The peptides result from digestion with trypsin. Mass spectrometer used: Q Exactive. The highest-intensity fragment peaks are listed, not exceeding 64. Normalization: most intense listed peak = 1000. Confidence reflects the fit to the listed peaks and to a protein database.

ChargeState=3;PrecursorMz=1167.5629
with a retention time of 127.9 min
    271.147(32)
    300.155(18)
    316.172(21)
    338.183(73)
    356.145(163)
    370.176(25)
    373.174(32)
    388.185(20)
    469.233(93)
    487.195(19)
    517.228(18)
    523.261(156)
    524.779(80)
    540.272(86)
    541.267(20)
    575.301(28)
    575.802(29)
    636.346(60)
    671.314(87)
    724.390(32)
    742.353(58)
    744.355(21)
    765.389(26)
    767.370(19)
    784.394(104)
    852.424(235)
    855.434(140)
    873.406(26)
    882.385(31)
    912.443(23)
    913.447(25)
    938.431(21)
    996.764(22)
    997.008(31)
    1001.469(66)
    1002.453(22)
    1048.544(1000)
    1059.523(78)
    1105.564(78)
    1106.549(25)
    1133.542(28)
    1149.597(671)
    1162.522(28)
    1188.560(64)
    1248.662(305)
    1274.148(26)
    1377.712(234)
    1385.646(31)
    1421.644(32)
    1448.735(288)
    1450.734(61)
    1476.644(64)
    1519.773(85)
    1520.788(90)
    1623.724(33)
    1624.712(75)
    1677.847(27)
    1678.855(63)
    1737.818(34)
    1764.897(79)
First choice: AIMPEELAGFEQC[+57.0215]FLSGTAAEVTPVSEIGQYR (prob. 99%)
Modified residues: carbamidomethylation on C13
Precursor error: +0.8 ppm
Observed mass: 3499.667 Da
Matched peaks:
int(AEV): 300.155
b3: 316.172
y2: 338.183
int(PEE): 356.145
int(TAAE): 373.174
int(PEEL): 469.233
y4: 523.261
y9++: 524.779
int(PEELA): 540.272
y10++: 575.301
y10++ isotope: 575.802
y5: 636.346
b6: 671.314
y6: 765.389
b7: 784.394
y7: 852.424
b8: 855.434
b9: 912.443
b9 isotope: 913.447
y9: 1048.544
b10: 1059.523
y10: 1149.597
b11: 1188.560
y11: 1248.662
y12: 1377.712
y13: 1448.735
b13: 1476.644
y14: 1519.773
y14 isotope: 1520.788
b14: 1623.724
y16: 1677.847
y17: 1764.897